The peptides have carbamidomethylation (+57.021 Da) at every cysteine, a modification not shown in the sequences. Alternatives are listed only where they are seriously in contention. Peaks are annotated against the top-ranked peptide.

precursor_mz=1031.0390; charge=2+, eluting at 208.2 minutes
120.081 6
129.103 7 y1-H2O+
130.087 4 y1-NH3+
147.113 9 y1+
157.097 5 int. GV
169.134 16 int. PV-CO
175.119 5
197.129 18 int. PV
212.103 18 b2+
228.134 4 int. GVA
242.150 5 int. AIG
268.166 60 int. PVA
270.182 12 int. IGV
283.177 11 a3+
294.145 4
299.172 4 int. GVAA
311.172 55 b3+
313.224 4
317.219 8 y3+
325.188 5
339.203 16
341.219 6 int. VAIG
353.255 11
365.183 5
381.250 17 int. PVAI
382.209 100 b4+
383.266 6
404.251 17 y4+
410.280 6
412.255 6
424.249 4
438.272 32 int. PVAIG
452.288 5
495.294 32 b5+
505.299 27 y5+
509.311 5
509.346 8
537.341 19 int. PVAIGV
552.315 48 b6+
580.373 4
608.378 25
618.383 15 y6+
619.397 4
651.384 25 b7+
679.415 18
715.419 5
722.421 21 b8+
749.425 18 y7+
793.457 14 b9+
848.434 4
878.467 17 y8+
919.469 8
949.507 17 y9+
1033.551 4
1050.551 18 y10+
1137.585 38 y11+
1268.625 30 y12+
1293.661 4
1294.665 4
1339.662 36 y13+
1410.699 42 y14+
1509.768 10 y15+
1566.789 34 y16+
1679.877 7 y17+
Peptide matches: {"[+43.0058]-APVAIGVAAMSTAEMLTSGLK": 0.99}
PTMs: carbamylation on the N-terminus
Elemental formula: C88H153N23O29S2
Monoisotopic mass: 2060.0646 Da
Share of listed intensity explained: 83%
Bond coverage: 18 of 20
Protein's organism: Homo sapiens
Precursor neutral mass: 2060.063 Da

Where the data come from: The material is from Homo sapiens. Recorded for this sample: run type: fraction series; strain: HEK293; material: cells; dose: 250 µg peptide; fraction: 02. Digest: trypsin. Method used for fragmentation: HCD.